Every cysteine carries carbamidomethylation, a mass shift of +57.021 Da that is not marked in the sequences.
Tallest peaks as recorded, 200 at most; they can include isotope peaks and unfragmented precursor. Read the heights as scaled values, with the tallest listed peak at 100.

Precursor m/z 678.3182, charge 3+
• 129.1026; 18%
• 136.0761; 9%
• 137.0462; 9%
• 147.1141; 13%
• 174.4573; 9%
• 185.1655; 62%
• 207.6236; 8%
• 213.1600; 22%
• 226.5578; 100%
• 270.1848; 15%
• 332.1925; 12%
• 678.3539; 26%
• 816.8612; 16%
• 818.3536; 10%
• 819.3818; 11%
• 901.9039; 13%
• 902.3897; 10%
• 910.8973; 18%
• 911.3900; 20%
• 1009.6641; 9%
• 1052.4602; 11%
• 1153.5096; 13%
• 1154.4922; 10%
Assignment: IVGMLGDGHTAYDQAGDGQK
Est. probability: 90%
PTMs: none
Molecular formula: C85H133N25O31S
Precursor mass error: +0.4 ppm
Bond coverage: 8 of 19
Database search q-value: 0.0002
Protein: L-type lectin-like domain-containing protein (FOMPIDRAFT_1023801, S8E5T3)
Position in protein: 156-175
Measured neutral mass: 2031.933 Da
Labelled peaks: y1-H2O+ = 129.1026; Imm-Y = 136.0761; y1+ = 147.1141; a2+ = 185.1655; b2+ = 213.1600; b3+ = 270.1848; y3+ = 332.1925; y16++ = 816.8612; y8+ = 818.3536; y18-H2O++ = 901.9039; y18-NH3++ = 902.3897; y18++ = 910.8973; y10+ = 1052.4602; y11+ = 1153.5096

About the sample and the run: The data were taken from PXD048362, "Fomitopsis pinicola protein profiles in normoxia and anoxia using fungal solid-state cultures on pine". Biological source: Fomitopsis pinicola. The sample was digested using trypsin. The measurements were made on Orbitrap Exploris 480.